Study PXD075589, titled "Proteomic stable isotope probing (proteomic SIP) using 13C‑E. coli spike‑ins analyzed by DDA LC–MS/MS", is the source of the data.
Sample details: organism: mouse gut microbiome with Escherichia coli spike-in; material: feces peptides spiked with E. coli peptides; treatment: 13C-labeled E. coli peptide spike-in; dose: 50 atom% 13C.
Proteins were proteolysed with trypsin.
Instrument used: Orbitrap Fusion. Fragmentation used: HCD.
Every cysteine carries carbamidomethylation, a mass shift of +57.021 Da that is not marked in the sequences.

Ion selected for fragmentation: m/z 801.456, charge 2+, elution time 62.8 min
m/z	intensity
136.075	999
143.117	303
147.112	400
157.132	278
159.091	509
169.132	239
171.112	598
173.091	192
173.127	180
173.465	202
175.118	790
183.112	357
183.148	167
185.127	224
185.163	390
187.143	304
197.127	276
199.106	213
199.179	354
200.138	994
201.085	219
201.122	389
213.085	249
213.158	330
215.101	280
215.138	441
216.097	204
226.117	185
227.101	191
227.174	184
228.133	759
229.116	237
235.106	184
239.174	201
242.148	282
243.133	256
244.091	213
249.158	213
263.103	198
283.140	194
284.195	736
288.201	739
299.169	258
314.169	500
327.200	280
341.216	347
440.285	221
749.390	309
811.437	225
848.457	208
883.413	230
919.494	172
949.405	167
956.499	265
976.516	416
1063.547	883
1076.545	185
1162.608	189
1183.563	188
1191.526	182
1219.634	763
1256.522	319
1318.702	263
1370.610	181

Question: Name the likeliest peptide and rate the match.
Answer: VAIVGVSGAVGQEFLR
How sure: 99%

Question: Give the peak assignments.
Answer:
143.117  a_2
171.112  b_2
175.118  y_1
216.097  int(SGA)
228.133  int(GAV)
284.195  b_3
288.201  y_2
341.216  int(AIVG)
440.285  b_5
749.390  y_6
848.457  y_7
919.494  y_8
976.516  y_9
1063.547  y_10
1162.608  y_11
1219.634  y_12
1318.702  y_13

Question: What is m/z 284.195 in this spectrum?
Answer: Identity of m/z 284.195: b_3 - the first 3 residues (VAI), charge 1+.

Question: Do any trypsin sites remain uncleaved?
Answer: There are none.